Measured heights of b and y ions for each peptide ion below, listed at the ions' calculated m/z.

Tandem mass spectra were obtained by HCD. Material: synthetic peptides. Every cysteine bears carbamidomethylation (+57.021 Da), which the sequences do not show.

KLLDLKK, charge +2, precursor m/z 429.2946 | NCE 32
[147.113, 51.32] (y1),
[242.186, 48.65] (b2),
[275.208, 37.83] (y2),
[355.270, 8.11] (b3),
[365.247, 5.40] (y6^2+),
[388.292, 48.65] (y3),
[470.297, 29.72] (b4),
[503.319, 29.72] (y4),
[583.381, 21.62] (b5),
[616.403, 83.77] (y5),
[711.476, 21.62] (b6),
[729.487, 100.00] (y6)

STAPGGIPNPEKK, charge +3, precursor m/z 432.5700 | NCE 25
[147.113, 3.00] (y1),
[189.087, 15.00] (b2),
[251.155, 3.00] (y4^2+),
[260.124, 2.00] (b3),
[275.208, 6.00] (y2),
[356.703, 22.00] (y6^2+),
[470.267, 7.00] (y9^2+),
[471.220, 4.00] (b6),
[501.303, 13.00] (y4),
[518.793, 100.00] (y10^2+),
[554.311, 49.00] (y11^2+),
[584.304, 2.00] (b7),
[604.835, 3.00] (y12^2+),
[615.346, 2.00] (y5),
[712.399, 31.01] (y6),
[882.504, 2.00] (y8),
[939.526, 5.00] (y9)

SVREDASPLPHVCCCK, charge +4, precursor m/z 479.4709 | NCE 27
[147.113, 5.00] (y1),
[187.108, 4.00] (b2),
[294.143, 5.00] (b5^2+),
[329.661, 6.00] (b6^2+),
[363.640, 2.00] (y5^2+),
[373.177, 13.00] (b7^2+),
[390.845, 26.00] (y9^3+),
[419.856, 2.00] (y10^3+),
[432.170, 9.00] (y6^2+),
[480.696, 100.00] (y7^2+),
[537.238, 11.00] (y8^2+),
[576.925, 18.01] (y14^3+),
[585.764, 77.00] (y9^2+),
[587.278, 25.00] (b5),
[609.948, 3.00] (y15^3+),
[627.205, 8.00] (y4),
[629.280, 18.01] (y10^2+),
[658.315, 52.00] (b6),
[664.799, 4.00] (y11^2+),
[726.273, 8.00] (y5),
[745.348, 13.00] (b7),
[863.332, 4.00] (y6),
[960.385, 24.00] (y7)

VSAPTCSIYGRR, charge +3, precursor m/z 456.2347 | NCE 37
[175.119, 39.99] (y1),
[187.108, 15.00] (b2),
[276.156, 1.00] (y4^2+),
[332.698, 1.00] (y5^2+),
[376.214, 4.00] (y6^2+),
[388.242, 5.00] (y3),
[456.229, 21.00] (y7^2+),
[506.753, 41.99] (y8^2+),
[551.305, 9.00] (y4),
[555.280, 100.00] (y9^2+),
[590.798, 36.01] (y10^2+),
[634.314, 58.98] (y11^2+),
[664.389, 3.00] (y5),
[751.421, 8.00] (y6),
[911.452, 6.00] (y7),
[1012.499, 6.00] (y8),
[1109.552, 3.00] (y9)

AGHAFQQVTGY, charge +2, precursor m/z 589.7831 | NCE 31
[129.066, 2.00] (b2),
[182.081, 100.00] (y1),
[239.103, 97.02] (y2),
[266.125, 21.00] (b3),
[306.648, 8.00] (b6^2+),
[337.162, 27.00] (b4),
[340.150, 60.99] (y3),
[370.677, 35.01] (b7^2+),
[420.212, 12.00] (b8^2+),
[439.219, 6.00] (y4),
[470.735, 28.00] (b9^2+),
[484.230, 27.00] (b5),
[499.246, 6.00] (b10^2+),
[567.277, 2.00] (y5),
[612.289, 39.99] (b6),
[695.336, 2.00] (y6),
[740.347, 81.98] (b7),
[839.416, 56.01] (b8),
[940.464, 15.00] (b9),
[997.485, 9.00] (b10)

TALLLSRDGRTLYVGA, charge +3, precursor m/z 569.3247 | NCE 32
[173.092, 48.00] (b2),
[286.176, 34.01] (b3),
[399.260, 7.00] (b4),
[554.299, 8.00] (y10^2+),
[597.815, 52.00] (y11^2+),
[654.357, 100.00] (y12^2+),
[710.899, 73.00] (y13^2+),
[767.441, 58.01] (y14^2+),
[779.441, 2.00] (y7),
[780.449, 1.00] (b14^2+),
[802.960, 6.00] (y15^2+)

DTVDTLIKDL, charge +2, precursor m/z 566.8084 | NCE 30
[132.102, 12.00] (y1),
[217.082, 81.98] (b2),
[247.129, 26.00] (y2),
[316.150, 15.00] (b3),
[375.224, 100.00] (y3),
[431.177, 10.00] (b4),
[458.771, 2.00] (y8^2+),
[488.308, 39.99] (y4),
[532.225, 14.00] (b5),
[601.392, 18.99] (y5),
[645.309, 10.00] (b6),
[702.440, 32.01] (y6),
[758.393, 4.00] (b7),
[817.467, 75.00] (y7),
[916.535, 33.01] (y8),
[1001.515, 15.00] (b9)

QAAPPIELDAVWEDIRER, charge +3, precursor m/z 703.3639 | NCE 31
[175.119, 8.83] (y1),
[200.103, 22.07] (b2),
[271.140, 23.53] (b3),
[287.177, 19.13] (y4^2+),
[304.162, 1.47] (y2),
[344.690, 1.47] (y5^2+),
[502.251, 2.94] (y7^2+),
[573.347, 11.76] (y4),
[587.304, 19.13] (y9^2+),
[644.818, 4.41] (y10^2+),
[688.374, 2.94] (y5),
[701.360, 13.24] (y11^2+),
[765.881, 23.53] (y12^2+),
[817.416, 1.47] (y6),
[822.423, 16.18] (y13^2+),
[870.949, 80.92] (y14^2+),
[919.476, 100.00] (y15^2+),
[954.994, 42.67] (y16^2+),
[990.513, 7.35] (y17^2+),
[1003.496, 2.94] (y7),
[1173.601, 7.35] (y9)

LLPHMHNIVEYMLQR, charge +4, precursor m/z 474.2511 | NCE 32
[175.119, 18.99] (y1),
[208.634, 5.00] (y3^2+),
[227.175, 13.00] (b2),
[274.155, 3.00] (y4^2+),
[303.178, 42.99] (y2),
[365.197, 1.00] (b6^2+),
[416.262, 100.00] (y3),
[422.218, 25.00] (b7^2+),
[478.760, 32.01] (b8^2+),
[528.295, 14.00] (b9^2+),
[547.302, 31.01] (y4),
[592.816, 30.00] (b10^2+),
[651.835, 1.00] (y10^2+),
[674.348, 4.00] (b11^2+),
[710.365, 15.00] (y5),
[729.386, 2.00] (b6),
[839.408, 15.00] (y6),
[843.429, 7.00] (b7),
[938.476, 7.00] (y7),
[956.513, 6.00] (b8),
[1055.582, 2.00] (b9),
[1184.625, 8.00] (b10),
[1347.688, 1.00] (b11)

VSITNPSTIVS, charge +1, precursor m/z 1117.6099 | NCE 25
[300.192, 1.00] (b3),
[401.239, 4.00] (b4),
[515.282, 16.00] (b5),
[603.335, 100.00] (y6),
[612.335, 16.00] (b6),
[699.367, 8.00] (b7),
[717.378, 12.00] (y7),
[800.415, 16.00] (b8),
[818.425, 4.00] (y8),
[913.499, 34.01] (b9),
[931.509, 2.00] (y9),
[1012.567, 27.00] (b10)

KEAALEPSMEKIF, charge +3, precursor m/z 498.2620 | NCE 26
[166.086, 11.00] (y1),
[258.145, 2.00] (b2),
[279.170, 1.00] (y2),
[321.676, 5.00] (b6^2+),
[334.178, 2.00] (y5^2+),
[370.203, 1.00] (b7^2+),
[400.219, 11.00] (b4),
[407.265, 2.00] (y3),
[413.719, 2.00] (b8^2+),
[426.220, 100.00] (y7^2+),
[513.303, 29.00] (b5),
[536.308, 6.00] (y4),
[642.346, 48.00] (b6),
[664.350, 6.00] (b12^2+),
[667.348, 8.00] (y5),
[754.380, 8.00] (y6),
[826.430, 3.00] (b8),
[851.433, 18.01] (y7)

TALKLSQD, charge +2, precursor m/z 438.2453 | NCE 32
[134.045, 25.00] (y1),
[173.092, 100.00] (b2),
[262.103, 9.00] (y2),
[286.176, 5.00] (b3),
[349.135, 8.00] (y3),
[462.219, 10.00] (y4),
[590.314, 26.00] (y5),
[703.398, 58.98] (y6),
[774.436, 13.00] (y7)

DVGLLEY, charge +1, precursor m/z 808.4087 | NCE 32
[182.081, 4.00] (y1),
[215.103, 22.00] (b2),
[272.124, 100.00] (b3),
[311.124, 4.00] (y2),
[385.208, 56.01] (b4),
[424.208, 4.00] (y3),
[498.292, 13.00] (b5),
[627.335, 4.00] (b6)

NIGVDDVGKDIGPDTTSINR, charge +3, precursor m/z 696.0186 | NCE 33
[175.119, 8.00] (y1),
[228.134, 56.98] (b2),
[285.156, 24.00] (b3),
[289.162, 6.00] (y2),
[384.224, 4.00] (b4),
[402.246, 4.00] (y3),
[452.230, 8.00] (y8^2+),
[480.741, 2.00] (y9^2+),
[489.278, 16.00] (y4),
[590.326, 17.00] (y5),
[658.844, 9.00] (y12^2+),
[687.355, 18.99] (y13^2+),
[691.373, 42.99] (y6),
[736.889, 17.00] (y14^2+),
[770.368, 1.00] (b8),
[794.402, 12.00] (y15^2+),
[806.400, 15.00] (y7),
[842.905, 2.00] (b17^2+),
[851.916, 21.00] (y16^2+),
[899.447, 14.00] (b18^2+),
[901.450, 7.00] (y17^2+),
[903.453, 43.99] (y8),
[929.961, 70.02] (y18^2+),
[956.468, 4.00] (b19^2+),
[960.474, 100.00] (y9),
[1013.490, 5.00] (b10),
[1073.559, 38.99] (y10),
[1188.585, 36.01] (y11),
[1316.680, 5.00] (y12),
[1373.702, 18.99] (y13)